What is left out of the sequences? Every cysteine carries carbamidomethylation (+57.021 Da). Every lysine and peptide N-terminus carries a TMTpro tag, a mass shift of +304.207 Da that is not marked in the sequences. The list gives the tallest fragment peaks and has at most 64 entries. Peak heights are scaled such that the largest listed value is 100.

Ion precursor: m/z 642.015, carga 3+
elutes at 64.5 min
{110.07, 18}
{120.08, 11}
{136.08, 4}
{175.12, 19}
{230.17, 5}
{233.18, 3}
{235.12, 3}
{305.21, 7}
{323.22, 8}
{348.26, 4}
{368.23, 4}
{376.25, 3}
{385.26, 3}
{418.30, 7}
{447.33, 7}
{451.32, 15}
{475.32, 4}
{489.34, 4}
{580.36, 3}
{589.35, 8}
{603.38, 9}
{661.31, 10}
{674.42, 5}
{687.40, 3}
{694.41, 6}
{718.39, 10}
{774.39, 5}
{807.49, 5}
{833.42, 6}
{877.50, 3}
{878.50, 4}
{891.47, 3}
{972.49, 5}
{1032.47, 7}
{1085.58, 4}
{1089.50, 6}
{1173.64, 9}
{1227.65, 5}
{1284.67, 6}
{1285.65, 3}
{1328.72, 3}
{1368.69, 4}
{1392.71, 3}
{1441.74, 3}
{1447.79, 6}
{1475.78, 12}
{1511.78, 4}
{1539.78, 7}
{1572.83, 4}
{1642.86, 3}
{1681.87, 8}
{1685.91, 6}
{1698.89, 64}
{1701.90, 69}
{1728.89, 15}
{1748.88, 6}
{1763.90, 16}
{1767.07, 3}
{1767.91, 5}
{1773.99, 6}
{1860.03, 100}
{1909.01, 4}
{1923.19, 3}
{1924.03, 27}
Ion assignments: y1 at 175.12, y3 at 385.26, y5 at 589.35, y6 at 718.39, y7 at 833.42, y10 at 1173.64, b1 at 376.25, b2 at 475.32, b10 at 1392.71, b11 at 1539.78, y3-NH3 at 368.23, y8-NH3 at 972.49, y9-NH3 at 1085.58, y11-H2O at 1284.67, y11-NH3 at 1285.65, b4-CH4SO at 687.40, b10-CH4SO at 1328.72, b11-CH4SO at 1475.78, b12-CH4SO at 1572.83, a1 at 348.26, a2 at 447.33, a11 at 1511.78, parent at 1924.03, immonium F at 120.08, cleaved tag at 305.21
Call: AVM[Oxidation]EALRDEGFPIR [0.99]
Theoretical neutral mass: 1923.0209 Da
Intensity explained: 28%
Cleavages seen: 9 of 13
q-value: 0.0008
Source protein: Leucine-rich PPR motif-containing protein, mitochondrial (Lrpprc, Q5SGE0)
Measured neutral mass: 1923.023 Da

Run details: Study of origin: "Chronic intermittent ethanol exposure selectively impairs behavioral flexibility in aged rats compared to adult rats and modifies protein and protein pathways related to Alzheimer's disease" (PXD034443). Species sampled: Rattus norvegicus. Conditions of this sample: material: hippocampus; time: aged (70 weeks old at start); tmt mix: ethanol gavage and water gavage rats; fraction: 4. Protease for the digest: trypsin. Acquisition was done on Q Exactive HF.